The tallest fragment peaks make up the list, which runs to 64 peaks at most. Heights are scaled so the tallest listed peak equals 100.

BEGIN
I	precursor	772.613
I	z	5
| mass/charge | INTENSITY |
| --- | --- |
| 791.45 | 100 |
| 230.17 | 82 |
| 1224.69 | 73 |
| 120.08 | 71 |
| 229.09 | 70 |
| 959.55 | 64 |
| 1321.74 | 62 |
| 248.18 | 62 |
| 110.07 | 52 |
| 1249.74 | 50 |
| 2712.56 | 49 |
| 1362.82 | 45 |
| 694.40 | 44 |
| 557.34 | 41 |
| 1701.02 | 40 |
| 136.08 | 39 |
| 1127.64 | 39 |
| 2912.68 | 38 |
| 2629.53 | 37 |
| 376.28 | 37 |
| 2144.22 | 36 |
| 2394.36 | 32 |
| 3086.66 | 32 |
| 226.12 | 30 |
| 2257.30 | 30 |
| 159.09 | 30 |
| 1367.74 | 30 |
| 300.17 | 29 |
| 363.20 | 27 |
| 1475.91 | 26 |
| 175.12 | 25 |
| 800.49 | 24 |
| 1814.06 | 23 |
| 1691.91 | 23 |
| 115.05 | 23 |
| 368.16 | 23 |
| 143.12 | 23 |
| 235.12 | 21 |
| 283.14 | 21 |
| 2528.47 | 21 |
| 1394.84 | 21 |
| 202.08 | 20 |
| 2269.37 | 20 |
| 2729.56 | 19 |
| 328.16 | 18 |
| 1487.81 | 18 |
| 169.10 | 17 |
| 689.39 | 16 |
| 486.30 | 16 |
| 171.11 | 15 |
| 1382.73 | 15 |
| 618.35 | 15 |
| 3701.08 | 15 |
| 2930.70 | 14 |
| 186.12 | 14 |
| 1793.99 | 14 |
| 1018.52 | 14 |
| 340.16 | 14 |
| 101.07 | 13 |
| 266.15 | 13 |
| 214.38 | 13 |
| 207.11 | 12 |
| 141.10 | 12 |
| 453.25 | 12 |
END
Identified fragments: 101.07: immonium Q, 110.07: immonium H, 230.17: whole tag, 376.28: y(1), 618.35: b(4), 689.39: b(5), 1018.52: b(8), 1814.06: y(13)
Ranking:
1. [TMT6plex]-M[Oxidation]VAAATNNLC[Carbamidomethyl]EAANAAVQGHASQEK[TMT6plex]LISSAK[TMT6plex] 60%
Observed mass: 3858.029 Da

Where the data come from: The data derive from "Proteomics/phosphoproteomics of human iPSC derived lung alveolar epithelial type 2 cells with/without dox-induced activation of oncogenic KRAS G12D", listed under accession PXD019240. The sample was prepared from Homo sapiens. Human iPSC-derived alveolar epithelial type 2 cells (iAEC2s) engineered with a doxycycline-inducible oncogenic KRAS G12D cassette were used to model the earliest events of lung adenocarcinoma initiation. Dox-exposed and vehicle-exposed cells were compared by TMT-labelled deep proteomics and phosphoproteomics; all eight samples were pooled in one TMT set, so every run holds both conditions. Conditions of this sample: strain: iPSC line with NKX2-1 GFP and SFTPC tdTomato reporters; material: iPSC-derived alveolar epithelial type 2 cells; genotype: doxycycline-inducible KRAS G12D in AAVS1; extract: whole proteome; tmt mix: doxycycline vs vehicle. The sample was digested using trypsin. Source instrument: Q Exactive HF-X. Fragment m/z values are singly charged equivalents where a charge could be assigned, and as recorded otherwise.